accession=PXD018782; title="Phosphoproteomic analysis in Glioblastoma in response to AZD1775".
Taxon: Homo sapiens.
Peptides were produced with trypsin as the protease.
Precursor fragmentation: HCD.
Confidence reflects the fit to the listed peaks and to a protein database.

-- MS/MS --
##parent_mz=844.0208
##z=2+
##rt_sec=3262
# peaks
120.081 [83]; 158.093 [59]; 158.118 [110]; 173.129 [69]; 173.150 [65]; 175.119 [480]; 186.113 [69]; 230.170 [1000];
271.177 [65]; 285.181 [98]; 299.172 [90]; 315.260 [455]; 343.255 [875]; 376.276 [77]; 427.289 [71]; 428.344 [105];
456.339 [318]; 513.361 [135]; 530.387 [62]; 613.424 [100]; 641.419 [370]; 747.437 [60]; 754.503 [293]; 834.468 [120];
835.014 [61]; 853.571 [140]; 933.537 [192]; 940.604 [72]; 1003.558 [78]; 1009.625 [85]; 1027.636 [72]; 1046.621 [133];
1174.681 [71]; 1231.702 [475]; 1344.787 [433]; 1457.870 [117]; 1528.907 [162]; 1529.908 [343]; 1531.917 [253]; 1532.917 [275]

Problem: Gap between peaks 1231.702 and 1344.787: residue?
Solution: Here the gap is 113.085, a match for leucine or isoleucine (L/I) with its residue mass of 113.084.

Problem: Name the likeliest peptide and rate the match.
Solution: [+229.1629]-LIGQIVSSITASLR - confident

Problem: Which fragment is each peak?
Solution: 158.09: y1-NH3+ | 175.12: y1+ | 230.17: tag ion | 271.18: y2-NH3+ | 299.17: internal IGQ | 315.26: a1+ | 343.26: b1+ | 428.34: a2+ | 456.34: b2+ | 513.36: b3+ | 613.42: a4+ | 641.42: b4+ | 747.44: y7+ | 754.50: b5+ | 834.47: y8+ | 835.01: precursor-H2O++ | 853.57: b6+ | 933.54: y9+ | 940.60: b7+ | 1009.63: b8-H2O+ | 1027.64: b8+ | 1046.62: y10+ | 1174.68: y11+ | 1231.70: y12+ | 1344.79: y13+

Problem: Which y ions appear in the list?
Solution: y1, y7, y8, y9, y10, y11, y12 and y13.

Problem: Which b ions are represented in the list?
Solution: b1, b2, b3, b4, b5, b6, b7 and b8.